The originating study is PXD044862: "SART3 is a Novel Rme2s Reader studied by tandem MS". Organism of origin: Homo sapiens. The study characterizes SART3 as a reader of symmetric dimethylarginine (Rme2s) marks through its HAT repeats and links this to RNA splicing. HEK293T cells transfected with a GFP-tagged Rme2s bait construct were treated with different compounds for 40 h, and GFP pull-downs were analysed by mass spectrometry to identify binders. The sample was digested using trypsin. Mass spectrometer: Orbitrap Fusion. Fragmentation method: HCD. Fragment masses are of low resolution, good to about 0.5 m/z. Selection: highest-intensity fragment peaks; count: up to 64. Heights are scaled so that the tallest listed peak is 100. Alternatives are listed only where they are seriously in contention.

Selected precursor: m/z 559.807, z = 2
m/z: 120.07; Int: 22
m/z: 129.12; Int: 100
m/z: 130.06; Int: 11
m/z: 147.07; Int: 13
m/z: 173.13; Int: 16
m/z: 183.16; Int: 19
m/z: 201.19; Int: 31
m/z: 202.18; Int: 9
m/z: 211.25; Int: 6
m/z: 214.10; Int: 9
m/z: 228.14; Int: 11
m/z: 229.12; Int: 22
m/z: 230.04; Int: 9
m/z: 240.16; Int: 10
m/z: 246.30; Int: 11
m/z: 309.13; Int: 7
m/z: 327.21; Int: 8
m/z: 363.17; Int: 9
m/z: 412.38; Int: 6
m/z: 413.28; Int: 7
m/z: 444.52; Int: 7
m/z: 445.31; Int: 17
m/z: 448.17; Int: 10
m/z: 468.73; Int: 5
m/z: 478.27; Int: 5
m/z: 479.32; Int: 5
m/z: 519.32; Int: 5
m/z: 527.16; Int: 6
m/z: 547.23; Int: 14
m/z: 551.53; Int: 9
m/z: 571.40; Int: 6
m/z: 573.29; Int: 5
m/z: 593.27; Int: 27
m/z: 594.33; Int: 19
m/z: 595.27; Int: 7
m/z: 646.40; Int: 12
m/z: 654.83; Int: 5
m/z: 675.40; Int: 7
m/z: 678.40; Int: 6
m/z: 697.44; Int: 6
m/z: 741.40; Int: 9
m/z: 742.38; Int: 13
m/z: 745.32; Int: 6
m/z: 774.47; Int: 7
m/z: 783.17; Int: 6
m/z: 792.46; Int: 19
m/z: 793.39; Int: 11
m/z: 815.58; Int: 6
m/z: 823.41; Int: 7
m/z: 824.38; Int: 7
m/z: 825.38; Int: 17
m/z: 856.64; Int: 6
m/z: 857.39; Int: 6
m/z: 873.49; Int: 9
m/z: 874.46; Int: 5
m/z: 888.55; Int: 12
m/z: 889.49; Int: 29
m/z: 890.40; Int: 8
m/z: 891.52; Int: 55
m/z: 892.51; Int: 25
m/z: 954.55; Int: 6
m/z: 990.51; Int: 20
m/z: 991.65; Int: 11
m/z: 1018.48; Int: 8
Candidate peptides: {"KVDTKPSSEK": 0.99}
Mods: none
Molecular formula: C47H83N13O18
Calculated monoisotopic mass: 1117.5979 Da
Share of listed intensity explained: 35%
Bonds covered: 6 of 9
From protein: Transmembrane protein 131-like (TMEM131L, A2VDJ0)
Organism: Homo sapiens
Precursor neutral mass: 1117.599 Da
Annotation:
m/z: 120.07; Int: 22 unassigned
m/z: 129.12; Int: 100 y1-H2O
m/z: 130.06; Int: 11 unassigned
m/z: 147.07; Int: 13 y1
m/z: 173.13; Int: 16 unassigned
m/z: 183.16; Int: 19 unassigned
m/z: 201.19; Int: 31 unassigned
m/z: 202.18; Int: 9 unassigned
m/z: 211.25; Int: 6 b2-NH3
m/z: 214.10; Int: 9 unassigned
m/z: 228.14; Int: 11 b2
m/z: 229.12; Int: 22 unassigned
m/z: 230.04; Int: 9 unassigned
m/z: 240.16; Int: 10 unassigned
m/z: 246.30; Int: 11 unassigned
m/z: 309.13; Int: 7 unassigned
m/z: 327.21; Int: 8 unassigned
m/z: 363.17; Int: 9 y3
m/z: 412.38; Int: 6 unassigned
m/z: 413.28; Int: 7 unassigned
m/z: 444.52; Int: 7 unassigned
m/z: 445.31; Int: 17 unassigned
m/z: 448.17; Int: 10 unassigned
m/z: 468.73; Int: 5 unassigned
m/z: 478.27; Int: 5 unassigned
m/z: 479.32; Int: 5 unassigned
m/z: 519.32; Int: 5 unassigned
m/z: 527.16; Int: 6 unassigned
m/z: 547.23; Int: 14 y5
m/z: 551.53; Int: 9 unassigned
m/z: 571.40; Int: 6 unassigned
m/z: 573.29; Int: 5 unassigned
m/z: 593.27; Int: 27 unassigned
m/z: 594.33; Int: 19 unassigned
m/z: 595.27; Int: 7 unassigned
m/z: 646.40; Int: 12 unassigned
m/z: 654.83; Int: 5 unassigned
m/z: 675.40; Int: 7 y6
m/z: 678.40; Int: 6 unassigned
m/z: 697.44; Int: 6 unassigned
m/z: 741.40; Int: 9 unassigned
m/z: 742.38; Int: 13 unassigned
m/z: 745.32; Int: 6 unassigned
m/z: 774.47; Int: 7 unassigned
m/z: 783.17; Int: 6 unassigned
m/z: 792.46; Int: 19 unassigned
m/z: 793.39; Int: 11 unassigned
m/z: 815.58; Int: 6 unassigned
m/z: 823.41; Int: 7 unassigned
m/z: 824.38; Int: 7 unassigned
m/z: 825.38; Int: 17 b8-H2O
m/z: 856.64; Int: 6 unassigned
m/z: 857.39; Int: 6 unassigned
m/z: 873.49; Int: 9 unassigned
m/z: 874.46; Int: 5 unassigned
m/z: 888.55; Int: 12 unassigned
m/z: 889.49; Int: 29 unassigned
m/z: 890.40; Int: 8 unassigned
m/z: 891.52; Int: 55 y8
m/z: 892.51; Int: 25 y8 13C
m/z: 954.55; Int: 6 b9-H2O
m/z: 990.51; Int: 20 y9
m/z: 991.65; Int: 11 y9 13C
m/z: 1018.48; Int: 8 unassigned